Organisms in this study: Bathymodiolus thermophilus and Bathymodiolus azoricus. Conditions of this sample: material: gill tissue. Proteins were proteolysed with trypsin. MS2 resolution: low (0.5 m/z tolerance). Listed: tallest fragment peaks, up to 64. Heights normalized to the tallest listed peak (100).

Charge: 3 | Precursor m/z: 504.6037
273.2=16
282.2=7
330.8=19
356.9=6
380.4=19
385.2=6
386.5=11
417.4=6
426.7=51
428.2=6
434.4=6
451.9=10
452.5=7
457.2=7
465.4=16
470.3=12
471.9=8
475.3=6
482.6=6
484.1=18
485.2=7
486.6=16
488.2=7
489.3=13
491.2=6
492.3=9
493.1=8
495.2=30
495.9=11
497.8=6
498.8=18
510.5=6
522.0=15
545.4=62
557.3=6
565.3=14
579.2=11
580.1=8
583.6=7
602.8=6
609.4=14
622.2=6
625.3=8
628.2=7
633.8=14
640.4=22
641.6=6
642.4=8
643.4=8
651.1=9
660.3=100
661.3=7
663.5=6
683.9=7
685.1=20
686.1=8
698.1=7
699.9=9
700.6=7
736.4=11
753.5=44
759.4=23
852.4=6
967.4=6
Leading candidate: ENLILGLVDPGDEK (near certain)
Error: +0.9 ppm
Neutral mass: 1510.789 Da
Matched peaks: 273.2 = y5(2+), 330.8 = y6(2+), 380.4 = y7(2+), 426.7 = b8(2+), 465.4 = y9(2+), 470.3 = b4, 498.8 = p-H2O(3+), 522.0 = y10(2+), 545.4 = y5, 583.6 = b5, 640.4 = b6, 642.4 = y6-H2O, 660.3 = y6, 661.3 = y6 iso1, 736.4 = b7-NH3, 753.5 = b7, 759.4 = y7